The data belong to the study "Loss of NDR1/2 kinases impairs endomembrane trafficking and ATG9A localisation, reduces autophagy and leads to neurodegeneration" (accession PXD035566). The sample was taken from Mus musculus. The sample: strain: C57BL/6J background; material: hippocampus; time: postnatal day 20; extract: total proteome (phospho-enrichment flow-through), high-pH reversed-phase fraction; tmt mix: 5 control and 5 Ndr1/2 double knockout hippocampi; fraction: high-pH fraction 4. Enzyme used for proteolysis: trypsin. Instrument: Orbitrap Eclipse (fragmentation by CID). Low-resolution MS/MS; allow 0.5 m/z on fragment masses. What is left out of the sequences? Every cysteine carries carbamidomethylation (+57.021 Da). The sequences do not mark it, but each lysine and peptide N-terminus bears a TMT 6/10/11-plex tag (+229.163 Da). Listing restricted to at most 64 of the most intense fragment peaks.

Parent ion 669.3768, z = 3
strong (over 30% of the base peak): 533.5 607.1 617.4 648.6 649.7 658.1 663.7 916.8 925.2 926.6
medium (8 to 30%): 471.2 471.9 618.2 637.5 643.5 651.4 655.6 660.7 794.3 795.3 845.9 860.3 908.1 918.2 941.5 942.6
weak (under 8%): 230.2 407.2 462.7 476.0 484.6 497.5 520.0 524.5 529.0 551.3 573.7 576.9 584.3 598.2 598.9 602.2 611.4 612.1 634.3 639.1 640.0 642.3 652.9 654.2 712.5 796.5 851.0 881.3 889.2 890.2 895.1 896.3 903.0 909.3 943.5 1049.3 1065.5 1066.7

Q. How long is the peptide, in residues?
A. The peptide is 13 residues long.

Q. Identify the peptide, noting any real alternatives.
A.
- SAYQDRDKPAQIR: very high, 99%

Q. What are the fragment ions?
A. 584.3 [y5], 941.5 [y6], 471.2 [y6²⁺], 529.0 [y7²⁺], 607.1 [y8²⁺], 845.9 [y12²⁺], 551.3 [b3], 794.3 [b5], 476.0 [b6²⁺], 1065.5 [b7], 533.5 [b7²⁺], 860.3 [b11²⁺], 916.8 [b12²⁺], 655.6 [y9-H2O²⁺], 651.4 [a4], 663.7 [precursor-H2O³⁺], 795.3 [b5 isotope], 942.6 [y6 isotope]

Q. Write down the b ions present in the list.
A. b3, b5, b6, b7, b11 and b12.

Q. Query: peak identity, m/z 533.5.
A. m/z 533.5 is assigned as b7²⁺, that is, the first 7 residues (SAYQDRD), charge 2+.